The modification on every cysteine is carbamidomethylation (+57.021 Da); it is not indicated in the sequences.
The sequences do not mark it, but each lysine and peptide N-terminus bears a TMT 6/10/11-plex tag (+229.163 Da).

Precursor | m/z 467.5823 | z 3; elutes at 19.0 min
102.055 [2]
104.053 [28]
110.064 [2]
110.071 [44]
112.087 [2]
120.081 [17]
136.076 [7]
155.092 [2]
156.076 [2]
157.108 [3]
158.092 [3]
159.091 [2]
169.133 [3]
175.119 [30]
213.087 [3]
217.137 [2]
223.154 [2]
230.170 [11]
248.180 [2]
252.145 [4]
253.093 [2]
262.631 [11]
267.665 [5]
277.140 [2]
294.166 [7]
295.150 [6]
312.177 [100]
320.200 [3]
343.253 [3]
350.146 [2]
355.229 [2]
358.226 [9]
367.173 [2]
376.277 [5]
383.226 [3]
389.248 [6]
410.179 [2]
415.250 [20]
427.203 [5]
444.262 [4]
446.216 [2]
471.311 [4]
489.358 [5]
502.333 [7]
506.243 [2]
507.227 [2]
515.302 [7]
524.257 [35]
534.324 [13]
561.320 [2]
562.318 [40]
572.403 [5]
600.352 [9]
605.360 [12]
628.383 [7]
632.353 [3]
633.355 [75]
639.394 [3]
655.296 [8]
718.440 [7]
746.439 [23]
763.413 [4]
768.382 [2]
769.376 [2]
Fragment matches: 312.177 -> y(2)+; 633.355 -> b(4)+; 110.071 -> imm. H; 562.318 -> b(3)+; 524.257 -> y(4)+; 175.119 -> y(1)+; 104.053 -> imm. M; 746.439 -> b(5)+; 415.250 -> b(2)+; 120.081 -> imm. F; 534.324 -> a(3)+; 605.360 -> a(4)+; 262.631 -> y(4)++; 230.170 -> intact tag; 358.226 -> b(1)+; 655.296 -> y(5)+; 294.166 -> y(2)-H2O+; 718.440 -> a(5)+; 295.150 -> y(2)-NH3+; 427.203 -> y(3)+; 158.092 -> y(1)-NH3+; 157.108 -> y(1)-H2O+; 213.087 -> int. PD; 506.243 -> y(4)-H2O+; 507.227 -> y(4)-NH3+; 350.146 -> int. PDH; 253.093 -> int. DH; 410.179 -> y(3)-NH3+; 768.382 -> y(6)+; 112.087 -> imm. R-NH3
Top hit: QGFALMPDHR
Certainty: confident, 99%
PTMs: only the fixed ones | Formula: C59[13C]4H98N17[15N]O16S | Calculated monoisotopic mass: 1399.7233 Da | Precursor error: +1.2 ppm | Intensity explained: 81% | Bond coverage: 9 of 9 | From protein: Fibrillin-1 (FBN1, A0A8V0ZDK1) | Residues: 1223-1232 | Order not fixed by the main ion series: none

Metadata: Organism: Gallus gallus. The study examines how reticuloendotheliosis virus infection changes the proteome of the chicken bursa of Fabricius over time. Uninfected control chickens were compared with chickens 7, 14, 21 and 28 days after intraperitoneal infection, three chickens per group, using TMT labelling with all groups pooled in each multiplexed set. Recorded for this sample: strain: specific-pathogen-free chicken; material: bursa of Fabricius; fraction: 8. Digestion: trypsin. Note that the data were acquired on Q Exactive Plus with HCD fragmentation.